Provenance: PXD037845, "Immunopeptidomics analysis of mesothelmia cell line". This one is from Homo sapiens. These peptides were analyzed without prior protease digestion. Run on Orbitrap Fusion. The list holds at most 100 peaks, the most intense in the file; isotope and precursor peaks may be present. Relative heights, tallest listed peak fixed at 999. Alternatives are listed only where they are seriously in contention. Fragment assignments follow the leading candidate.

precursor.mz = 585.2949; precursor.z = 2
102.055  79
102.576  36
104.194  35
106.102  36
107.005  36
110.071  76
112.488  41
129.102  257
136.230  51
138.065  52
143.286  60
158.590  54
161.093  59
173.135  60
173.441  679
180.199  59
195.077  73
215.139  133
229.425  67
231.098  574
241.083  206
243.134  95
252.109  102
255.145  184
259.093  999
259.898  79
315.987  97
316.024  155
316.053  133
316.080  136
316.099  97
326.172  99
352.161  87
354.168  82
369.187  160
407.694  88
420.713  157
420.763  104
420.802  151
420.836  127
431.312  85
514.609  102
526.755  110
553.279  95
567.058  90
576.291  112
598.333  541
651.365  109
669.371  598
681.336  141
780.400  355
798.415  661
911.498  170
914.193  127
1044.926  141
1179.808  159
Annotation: 255.15 [y2], 369.19 [y3], 598.33 [y5], 669.37 [y6], 798.42 [y7], 911.50 [y8], 259.09 [b2], 526.76 [b9²⁺], 352.16 [y3-NH3], 651.37 [y6-H2O], 780.40 [y7-H2O], 241.08 [b2-H2O], 354.17 [b3-H2O], 102.06 [a1], 231.10 [a2], 576.29 [precursor-H2O²⁺], 215.14 [int(EI-CO)], 243.13 [int(EI)], 252.11 [int(NH)], 110.07 [Imm-H]
Sequence: EEIEATKNHV
Probability: 99%
Theoretical neutral mass: 1168.5724 Da
Error: +2.4 ppm
Bond coverage: 7 of 9
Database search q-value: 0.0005
Neutral mass: 1168.575 Da
Order taken from the database: T6-K7